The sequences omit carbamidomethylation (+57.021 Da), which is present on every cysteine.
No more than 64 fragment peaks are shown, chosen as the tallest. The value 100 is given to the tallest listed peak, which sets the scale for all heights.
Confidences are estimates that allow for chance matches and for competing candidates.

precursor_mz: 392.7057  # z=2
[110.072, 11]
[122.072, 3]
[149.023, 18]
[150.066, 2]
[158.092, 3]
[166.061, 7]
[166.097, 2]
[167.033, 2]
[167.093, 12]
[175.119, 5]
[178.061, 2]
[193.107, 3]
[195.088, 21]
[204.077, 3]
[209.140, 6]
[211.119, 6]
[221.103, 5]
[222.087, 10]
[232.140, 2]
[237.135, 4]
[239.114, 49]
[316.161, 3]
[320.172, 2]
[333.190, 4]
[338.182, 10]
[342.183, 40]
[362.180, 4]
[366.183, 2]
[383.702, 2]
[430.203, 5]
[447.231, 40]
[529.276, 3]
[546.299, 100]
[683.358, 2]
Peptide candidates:
- THVNTGR [confident]
Modified residues: none; Calculated mass: 783.3987 Da; Mass error: -2.4 ppm; Backbone bonds with an ion: 6 of 6; Source protein: Stromal cell-derived factor 2 (SDF2, Q99470); Position in protein: 95-101; Species: Homo sapiens
Fragment annotation:
[110.072, 11] (imm(H))
[122.072, 3] (n/a)
[149.023, 18] (n/a)
[150.066, 2] (n/a)
[158.092, 3] (y1-NH3)
[166.061, 7] (n/a)
[166.097, 2] (n/a)
[167.033, 2] (n/a)
[167.093, 12] (n/a)
[175.119, 5] (y1)
[178.061, 2] (n/a)
[193.107, 3] (n/a)
[195.088, 21] (n/a)
[204.077, 3] (n/a)
[209.140, 6] (internal-HV-CO)
[211.119, 6] (a2)
[221.103, 5] (b2-H2O)
[222.087, 10] (n/a)
[232.140, 2] (y2)
[237.135, 4] (internal-HV)
[239.114, 49] (b2)
[316.161, 3] (y3-NH3)
[320.172, 2] (b3-H2O)
[333.190, 4] (y3)
[338.182, 10] (b3)
[342.183, 40] (y6++)
[362.180, 4] (n/a)
[366.183, 2] (n/a)
[383.702, 2] (precursor-H2O++)
[430.203, 5] (y4-NH3)
[447.231, 40] (y4)
[529.276, 3] (y5-NH3)
[546.299, 100] (y5)
[683.358, 2] (y6)

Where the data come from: Sample organism: Homo sapiens. Precursors were fragmented using HCD.